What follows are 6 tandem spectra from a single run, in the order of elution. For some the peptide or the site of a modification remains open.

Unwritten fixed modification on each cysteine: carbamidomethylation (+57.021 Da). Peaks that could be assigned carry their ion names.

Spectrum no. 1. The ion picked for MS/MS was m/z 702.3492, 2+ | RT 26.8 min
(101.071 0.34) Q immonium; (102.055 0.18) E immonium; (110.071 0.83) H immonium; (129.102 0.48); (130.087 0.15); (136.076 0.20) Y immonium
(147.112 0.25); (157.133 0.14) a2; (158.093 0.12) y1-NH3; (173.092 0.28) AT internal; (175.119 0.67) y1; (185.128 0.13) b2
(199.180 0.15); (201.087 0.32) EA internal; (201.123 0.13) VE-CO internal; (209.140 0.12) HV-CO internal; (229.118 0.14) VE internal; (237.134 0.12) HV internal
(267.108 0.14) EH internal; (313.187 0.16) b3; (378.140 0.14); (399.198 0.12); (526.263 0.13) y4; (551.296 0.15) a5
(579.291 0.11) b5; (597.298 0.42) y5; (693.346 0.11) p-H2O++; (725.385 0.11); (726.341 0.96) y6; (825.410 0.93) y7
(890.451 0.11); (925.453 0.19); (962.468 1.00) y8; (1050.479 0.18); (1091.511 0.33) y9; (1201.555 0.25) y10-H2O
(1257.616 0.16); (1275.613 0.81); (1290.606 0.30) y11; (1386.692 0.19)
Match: IAQEHVEATSYR
ID confidence: 0.99
Molecular formula: C60H94N18O21; Bonds covered: 9 of 11; Precursor neutral mass: 1402.684 Da; Residues the ladder does not order: T9-Y11

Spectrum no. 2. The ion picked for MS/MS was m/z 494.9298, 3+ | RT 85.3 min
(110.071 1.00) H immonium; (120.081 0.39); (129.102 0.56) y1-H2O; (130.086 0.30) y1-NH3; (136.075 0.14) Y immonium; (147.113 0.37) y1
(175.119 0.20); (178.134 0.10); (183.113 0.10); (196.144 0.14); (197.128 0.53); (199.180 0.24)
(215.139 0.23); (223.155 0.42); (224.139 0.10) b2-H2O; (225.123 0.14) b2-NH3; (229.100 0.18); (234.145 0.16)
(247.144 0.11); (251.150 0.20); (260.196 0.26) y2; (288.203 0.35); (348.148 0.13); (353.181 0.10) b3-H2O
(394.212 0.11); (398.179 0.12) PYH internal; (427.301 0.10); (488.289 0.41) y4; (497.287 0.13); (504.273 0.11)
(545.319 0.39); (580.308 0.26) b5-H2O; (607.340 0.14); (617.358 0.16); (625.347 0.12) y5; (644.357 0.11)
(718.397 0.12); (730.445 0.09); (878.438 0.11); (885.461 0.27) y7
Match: QLELNPYHPMIK
ID confidence: 0.90
Molecular formula: C68H107N17O18S; Bonds covered: 5 of 11; Precursor neutral mass: 1481.768 Da; Residues the ladder does not order: Q1-N5, P6-Y7, P9-M10

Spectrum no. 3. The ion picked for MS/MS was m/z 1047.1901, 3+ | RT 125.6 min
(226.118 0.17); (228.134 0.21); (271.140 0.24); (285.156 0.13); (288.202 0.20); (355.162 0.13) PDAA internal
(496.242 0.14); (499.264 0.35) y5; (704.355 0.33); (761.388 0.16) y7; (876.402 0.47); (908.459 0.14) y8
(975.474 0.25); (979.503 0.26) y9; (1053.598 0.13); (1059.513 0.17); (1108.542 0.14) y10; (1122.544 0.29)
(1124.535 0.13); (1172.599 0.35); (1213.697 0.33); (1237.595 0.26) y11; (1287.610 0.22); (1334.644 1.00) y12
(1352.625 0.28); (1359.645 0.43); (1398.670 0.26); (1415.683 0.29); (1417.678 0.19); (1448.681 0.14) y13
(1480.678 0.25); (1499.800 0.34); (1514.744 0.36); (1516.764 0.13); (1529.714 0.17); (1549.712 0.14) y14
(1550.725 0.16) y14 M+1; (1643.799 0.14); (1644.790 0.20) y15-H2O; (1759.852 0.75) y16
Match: VPNPDAACLSLNKPITNPEEAFYVSAGHK
ID confidence: 0.90
Molecular formula: C139H215N37O44S; Bonds covered: 10 of 28; Precursor neutral mass: 3138.548 Da; Residues the ladder does not order: V1-K13, P14-I15, Y23-V24, S25-K29

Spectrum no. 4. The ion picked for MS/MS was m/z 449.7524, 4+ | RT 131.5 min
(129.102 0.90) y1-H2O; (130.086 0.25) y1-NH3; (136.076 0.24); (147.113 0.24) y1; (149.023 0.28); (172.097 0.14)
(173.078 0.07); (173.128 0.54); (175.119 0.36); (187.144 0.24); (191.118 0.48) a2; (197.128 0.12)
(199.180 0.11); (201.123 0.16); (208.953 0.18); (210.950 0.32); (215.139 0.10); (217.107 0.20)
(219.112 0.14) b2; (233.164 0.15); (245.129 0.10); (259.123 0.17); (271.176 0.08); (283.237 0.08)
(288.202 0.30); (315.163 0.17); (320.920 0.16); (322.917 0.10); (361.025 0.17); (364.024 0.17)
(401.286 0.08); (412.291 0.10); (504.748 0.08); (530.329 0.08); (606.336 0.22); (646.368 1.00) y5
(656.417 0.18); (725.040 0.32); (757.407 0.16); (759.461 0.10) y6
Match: AFLTTLM[+15.9949]DKLEELKK
ID confidence: 0.90
Molecular formula: C81H138N18O25S; Bonds covered: 4 of 14; Precursor neutral mass: 1794.980 Da; Residues the ladder does not order: A1-F2, L3-K9, E11-K14

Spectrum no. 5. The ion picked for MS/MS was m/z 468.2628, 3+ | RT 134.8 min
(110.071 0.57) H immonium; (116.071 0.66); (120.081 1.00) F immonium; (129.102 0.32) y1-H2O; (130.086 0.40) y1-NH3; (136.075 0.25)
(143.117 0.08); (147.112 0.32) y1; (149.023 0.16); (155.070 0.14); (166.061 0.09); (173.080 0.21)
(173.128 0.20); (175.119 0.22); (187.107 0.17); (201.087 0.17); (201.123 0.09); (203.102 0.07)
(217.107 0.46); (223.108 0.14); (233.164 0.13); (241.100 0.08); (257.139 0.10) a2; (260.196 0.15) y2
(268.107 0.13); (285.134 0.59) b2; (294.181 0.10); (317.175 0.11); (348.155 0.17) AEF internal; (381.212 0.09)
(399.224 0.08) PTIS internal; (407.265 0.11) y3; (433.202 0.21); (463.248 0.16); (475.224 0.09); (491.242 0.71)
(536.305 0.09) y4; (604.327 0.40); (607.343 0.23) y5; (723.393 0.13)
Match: FHPTISLAEFIK
ID confidence: 0.99
Molecular formula: C68H103N15O17; Bonds covered: 6 of 11; Precursor neutral mass: 1401.767 Da; Residues the ladder does not order: F1-H2, P3-L7

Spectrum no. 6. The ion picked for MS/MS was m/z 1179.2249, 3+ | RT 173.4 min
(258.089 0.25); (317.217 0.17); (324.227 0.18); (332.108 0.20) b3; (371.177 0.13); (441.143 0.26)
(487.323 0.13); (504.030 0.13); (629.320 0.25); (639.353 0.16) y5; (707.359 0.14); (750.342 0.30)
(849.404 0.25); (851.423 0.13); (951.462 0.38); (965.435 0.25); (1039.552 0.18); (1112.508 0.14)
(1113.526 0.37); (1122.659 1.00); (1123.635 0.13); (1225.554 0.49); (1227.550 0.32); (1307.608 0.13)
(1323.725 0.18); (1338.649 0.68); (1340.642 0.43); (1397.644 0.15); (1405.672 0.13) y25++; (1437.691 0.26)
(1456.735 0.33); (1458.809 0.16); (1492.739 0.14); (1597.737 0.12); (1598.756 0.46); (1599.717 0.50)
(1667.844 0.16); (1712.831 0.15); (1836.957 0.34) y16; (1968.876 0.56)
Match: TDDAPILSGDYSSETFSDTTHTLEVTLHLNQK
ID confidence: 0.60
Not ruled out: something else (0.40)
Precursor neutral mass: 3534.653 Da

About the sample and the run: organism=Schistosoma mansoni. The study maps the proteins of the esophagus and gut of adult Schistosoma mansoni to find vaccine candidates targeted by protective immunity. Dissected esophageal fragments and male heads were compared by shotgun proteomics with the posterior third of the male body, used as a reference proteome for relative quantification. Conditions of this sample: material: male head; time: adult, 45 days after mouse infection; sex: male. The proteins were cleaved with trypsin.